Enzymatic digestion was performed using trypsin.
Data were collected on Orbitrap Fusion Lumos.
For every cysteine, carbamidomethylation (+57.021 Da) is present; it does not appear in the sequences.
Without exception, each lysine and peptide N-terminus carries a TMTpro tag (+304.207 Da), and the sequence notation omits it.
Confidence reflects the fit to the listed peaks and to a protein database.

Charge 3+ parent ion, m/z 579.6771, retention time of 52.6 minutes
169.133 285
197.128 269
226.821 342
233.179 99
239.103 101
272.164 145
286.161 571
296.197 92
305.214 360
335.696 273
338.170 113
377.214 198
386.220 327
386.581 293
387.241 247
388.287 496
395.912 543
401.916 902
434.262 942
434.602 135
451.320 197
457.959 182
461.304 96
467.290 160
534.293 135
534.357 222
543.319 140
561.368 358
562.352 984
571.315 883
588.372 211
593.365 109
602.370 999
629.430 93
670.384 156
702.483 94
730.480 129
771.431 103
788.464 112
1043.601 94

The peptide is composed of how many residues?
Peptide length = 10 residues.

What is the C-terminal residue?
Tyrosine [Y].

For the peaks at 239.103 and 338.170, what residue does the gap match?
Gap 99.067: valine (V), residue mass 99.068.

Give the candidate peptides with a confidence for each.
{"EHVTKPVVGY": "99%"}

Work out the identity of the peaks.
int PV-CO (169.133); int PV (197.128); y2 (239.103); b2^2 (286.161); int PVV (296.197); intact tag (305.214); b3^2 (335.696); y3 (338.170); b4-H2O^2 (377.214); b4^2 (386.220); y5 (534.293); int TK (534.357); a2 (543.319); b2 (571.315); b5-H2O^2 (593.365); b5^2 (602.370); int KPV (629.430); b3 (670.384); int VTKP (730.480); b4 (771.431)

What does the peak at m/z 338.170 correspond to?
The ion observed at m/z 338.170 is y3. It represents the last 3 residues (VGY), charge 1+.

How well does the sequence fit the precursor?
Calculated m/z 579.6779 implies an error of -1.3 ppm.

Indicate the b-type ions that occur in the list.
b2, b3, b4 and b5.